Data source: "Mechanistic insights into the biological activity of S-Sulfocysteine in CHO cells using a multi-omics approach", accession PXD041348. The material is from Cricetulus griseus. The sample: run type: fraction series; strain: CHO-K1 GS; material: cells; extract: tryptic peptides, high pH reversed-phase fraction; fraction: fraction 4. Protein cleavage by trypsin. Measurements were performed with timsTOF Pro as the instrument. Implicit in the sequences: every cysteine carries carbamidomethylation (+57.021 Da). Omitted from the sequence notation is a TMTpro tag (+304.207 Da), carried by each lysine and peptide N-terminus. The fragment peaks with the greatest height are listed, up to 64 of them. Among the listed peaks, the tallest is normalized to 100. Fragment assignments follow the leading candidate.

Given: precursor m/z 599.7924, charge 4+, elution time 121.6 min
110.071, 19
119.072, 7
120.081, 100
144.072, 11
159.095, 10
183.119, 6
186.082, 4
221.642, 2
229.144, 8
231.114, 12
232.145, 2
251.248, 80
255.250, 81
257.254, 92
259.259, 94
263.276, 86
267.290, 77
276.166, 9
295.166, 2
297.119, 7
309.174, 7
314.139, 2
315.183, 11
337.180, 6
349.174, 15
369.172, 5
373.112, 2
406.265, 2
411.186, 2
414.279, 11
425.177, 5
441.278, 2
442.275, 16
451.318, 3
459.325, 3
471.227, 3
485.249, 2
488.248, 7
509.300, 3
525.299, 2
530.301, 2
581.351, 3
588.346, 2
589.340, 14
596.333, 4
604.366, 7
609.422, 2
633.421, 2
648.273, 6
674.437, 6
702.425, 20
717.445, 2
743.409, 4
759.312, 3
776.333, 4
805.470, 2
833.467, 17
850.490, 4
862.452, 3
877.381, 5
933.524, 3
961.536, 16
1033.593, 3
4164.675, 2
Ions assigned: imm(F) 120.081; b3 702.425; imm(H) 110.071; b4 833.467; b1 442.275; b5 961.536; b2 589.340; a1 414.279; y2 276.166; y4 488.248; y5 648.273; a3 674.437; y7 877.381; y6 776.333; y6-NH3 759.312; a5 933.524; b1^2+ 221.642; a4 805.470
Match: HFIMQVVCEATQCPDTR
Conf.: secure, 99%
Close rivals: n/a
Elemental formula: C95[13C]7H163N27[15N]2O31S3
Calculated monoisotopic mass: 2395.1407 Da
Intensity explained: 27%
Measured neutral mass: 2395.140 Da
Stretches of unproven order: V6-A10, P14-D15, T16-R17